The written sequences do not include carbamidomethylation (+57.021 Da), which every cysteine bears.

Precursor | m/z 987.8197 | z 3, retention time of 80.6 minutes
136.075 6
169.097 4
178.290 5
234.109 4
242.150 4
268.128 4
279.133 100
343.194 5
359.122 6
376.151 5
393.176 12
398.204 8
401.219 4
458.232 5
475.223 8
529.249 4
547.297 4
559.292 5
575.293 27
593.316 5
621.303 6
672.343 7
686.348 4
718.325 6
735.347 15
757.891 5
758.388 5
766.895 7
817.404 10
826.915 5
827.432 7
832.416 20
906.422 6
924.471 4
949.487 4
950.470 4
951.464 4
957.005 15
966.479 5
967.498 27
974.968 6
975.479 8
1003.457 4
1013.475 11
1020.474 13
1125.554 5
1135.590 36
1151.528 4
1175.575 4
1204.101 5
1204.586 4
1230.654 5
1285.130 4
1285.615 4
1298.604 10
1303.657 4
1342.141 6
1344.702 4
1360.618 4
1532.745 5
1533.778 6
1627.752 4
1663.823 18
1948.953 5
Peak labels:
  279.133 y2
  393.176 y3
  1013.475 y9
  1298.604 y12
  575.293 b5
  672.343 b6
  967.498 b9
  1135.590 b11
  766.895 b15 2+
  1663.823 b16
  832.416 b16 2+
  1948.953 b19
  1125.554 b22 2+
  1285.130 b25 2+
  1342.141 b26 2+
  376.151 y3-NH3
  949.487 b9-H2O
  950.470 b9-NH3
  559.292 b11-H2O 2+
  757.891 b15-H2O 2+
  758.388 b15-NH3 2+
  547.297 a5
  169.097 internal-AP
  398.204 internal-PATQ
  401.219 internal-PGFV
  621.303 internal-PGFVGY
  136.075 Y immonium
Best hit: RPSYAPPPTPAPATQMPSTPGFVGYNPY [fairly high, 90%]
PTMs: none | Calculated mass: 2960.4167 Da | Bond coverage: 10 of 27 | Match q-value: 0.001 | Protein match: SWI/SNF-related matrix-associated actin-dependent regulator of chromatin subfamily E member 1 (SMARCE1, Q969G3) | Organism: Homo sapiens

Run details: Sample source (organism): Homo sapiens. Recorded for this sample: strain: IM-9; material: cells; genotype: overexpression of HA-PTTG1; treatment: anti-HA immunoprecipitation (bait HA-PTTG1); extract: anti-HA agarose immunoprecipitate, SDS-PAGE gel bands. Peptides were generated by digestion with trypsin. Instrument: LTQ Orbitrap (fragmentation by HCD).